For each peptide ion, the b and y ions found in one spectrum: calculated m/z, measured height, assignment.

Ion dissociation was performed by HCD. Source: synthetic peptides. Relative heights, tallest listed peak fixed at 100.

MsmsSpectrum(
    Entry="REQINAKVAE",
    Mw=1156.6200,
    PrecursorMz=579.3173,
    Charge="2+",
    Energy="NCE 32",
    peaks=[(148.060,8,"y1"),(219.098,17,"y2"),(286.151,2,"b2"),(318.166,6,"y3"),(321.172,4,"b5^2"),(356.690,2,"b6^2"),(414.210,10,"b3"),(420.738,6,"b7^2"),(446.261,4,"y4"),(470.272,100,"b8^2"),(505.791,34,"b9^2"),(527.294,13,"b4"),(641.337,28,"b5"),(712.374,77,"b6"),(840.469,51,"b7"),(939.537,8,"b8")]
)

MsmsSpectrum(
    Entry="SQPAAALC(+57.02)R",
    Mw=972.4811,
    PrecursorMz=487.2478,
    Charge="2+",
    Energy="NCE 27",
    peaks=[(216.098,36,"b2"),(335.150,1,"y2"),(379.703,93,"y7^2"),(448.234,3,"y3"),(455.225,1,"b5"),(519.271,6,"y4"),(590.308,16,"y5"),(661.345,10,"y6"),(758.398,100,"y7")]
)

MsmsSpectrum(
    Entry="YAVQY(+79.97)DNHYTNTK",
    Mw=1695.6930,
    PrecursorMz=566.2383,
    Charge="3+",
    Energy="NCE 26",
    peaks=[(147.113,4,"y1"),(235.108,45,"b2"),(248.160,3,"y2"),(334.176,5,"b3"),(362.203,2,"y3"),(382.190,1,"y6^2"),(439.212,4,"y7^2"),(463.251,5,"y4"),(496.725,1,"y8^2"),(618.240,23,"y9^2"),(626.314,6,"y5"),(682.269,35,"y10^2"),(731.804,100,"y11^2"),(767.322,43,"y12^2"),(820.291,1,"b6"),(877.416,3,"y7"),(992.443,2,"y8"),(1235.473,4,"y9")]
)